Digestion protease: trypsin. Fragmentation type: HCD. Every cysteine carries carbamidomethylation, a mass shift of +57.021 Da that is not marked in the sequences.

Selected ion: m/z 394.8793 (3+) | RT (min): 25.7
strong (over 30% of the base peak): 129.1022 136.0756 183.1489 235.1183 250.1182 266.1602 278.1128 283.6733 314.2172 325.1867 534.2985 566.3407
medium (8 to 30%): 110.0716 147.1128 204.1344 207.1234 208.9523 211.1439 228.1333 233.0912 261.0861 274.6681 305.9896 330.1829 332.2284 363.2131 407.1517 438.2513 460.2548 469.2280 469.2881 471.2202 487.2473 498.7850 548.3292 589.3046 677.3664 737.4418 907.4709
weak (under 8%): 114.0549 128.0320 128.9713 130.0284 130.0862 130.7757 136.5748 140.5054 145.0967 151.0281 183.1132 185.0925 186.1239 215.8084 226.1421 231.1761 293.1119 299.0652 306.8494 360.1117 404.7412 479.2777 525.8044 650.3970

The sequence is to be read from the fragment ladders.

At charge 3+, a precursor m/z of 394.8793 gives a neutral mass of 1181.616 Da.

y fragments, read from the C-terminus, starting with one water and one proton (19.018):
y1 147.1128: +128.0950 = K
y2 204.1344: +57.0216 = G
y3 332.2284: +128.0940 = K
y4 469.2881: +137.0597 = H
y5 566.3407: +97.0526 = P
Difference between MH+ and the last y ion: 616.28 = an unread stretch

From the N-terminus, the b series, with one proton (1.007) as its origin:
b2 211.1439: +210.1366 = a gap that fits L/I + P (order open)
b3 325.1867: +114.0428 = N

Given the precursor mass, the b ion at 325.1867 and the y ion at 566.3407 break bonds that are 292.10 apart: a gap that fits E + Y (order open)

From these steps alone: [gap 210.1366]N[gap 292.10]PHKGK.

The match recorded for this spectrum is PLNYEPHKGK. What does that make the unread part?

210.1366: PL, 210.137 by calculation
292.10: YE, 292.106 by calculation
Whole peptide: calculated 1181.619 Da, measured 1181.616.

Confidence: near certain
Peak identities:
110.0716	immonium H
129.1022	y1-H2O+
130.0862	y1-NH3+
136.0756	immonium Y
147.1128	y1+
183.1489	a2+
186.1239	y2-H2O+
204.1344	y2+
207.1234	int PH-CO
211.1439	b2+
228.1333	int LN
235.1183	int PH
250.1182	int NY-CO
266.1602	int HK
278.1128	int NY
283.6733	y5++
293.1119	int YE
314.2172	y3-H2O+
325.1867	b3+
332.2284	y3+
363.2131	int PHK
469.2881	y4+
471.2202	b4-NH3+
566.3407	y5+
677.3664	y6-H2O+